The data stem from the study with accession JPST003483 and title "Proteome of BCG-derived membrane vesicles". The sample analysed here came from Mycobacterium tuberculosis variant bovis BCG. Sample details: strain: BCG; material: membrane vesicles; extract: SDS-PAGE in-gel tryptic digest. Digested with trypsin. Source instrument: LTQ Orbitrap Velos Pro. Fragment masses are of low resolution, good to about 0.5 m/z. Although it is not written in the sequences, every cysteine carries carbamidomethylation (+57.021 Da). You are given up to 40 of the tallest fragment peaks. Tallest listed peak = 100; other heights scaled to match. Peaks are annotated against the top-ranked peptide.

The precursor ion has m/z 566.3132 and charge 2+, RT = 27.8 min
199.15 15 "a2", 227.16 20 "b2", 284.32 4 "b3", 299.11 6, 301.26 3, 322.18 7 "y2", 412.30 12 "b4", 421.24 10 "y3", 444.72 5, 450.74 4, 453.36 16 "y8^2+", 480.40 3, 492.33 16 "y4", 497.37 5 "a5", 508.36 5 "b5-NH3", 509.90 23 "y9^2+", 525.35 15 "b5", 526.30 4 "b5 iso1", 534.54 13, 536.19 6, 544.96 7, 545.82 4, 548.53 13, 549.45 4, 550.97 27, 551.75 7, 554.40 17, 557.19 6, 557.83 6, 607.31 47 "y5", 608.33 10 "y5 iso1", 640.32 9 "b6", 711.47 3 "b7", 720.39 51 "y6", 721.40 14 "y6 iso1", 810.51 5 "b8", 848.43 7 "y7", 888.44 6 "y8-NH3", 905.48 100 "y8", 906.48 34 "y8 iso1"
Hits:
1. ILGQLDAVM[Oxidation]R (confidence 99%)
Modified residues: oxidation on M9 | Elemental formula: C48H86N14O15S | Calculated monoisotopic mass: 1130.6118 Da | Mass error: +0.1 ppm | Matched intensity: 77% | Cleavages seen: 8 of 9 | Source protein: Uncharacterized HTH-type transcriptional regulator Rv0043c (Rv0043c, P9WMG9) | Protein positions: 105-114 | Taxon: Mycobacterium tuberculosis | Measured neutral mass: 1130.612 Da | Order not shown by the fragments: M9-R10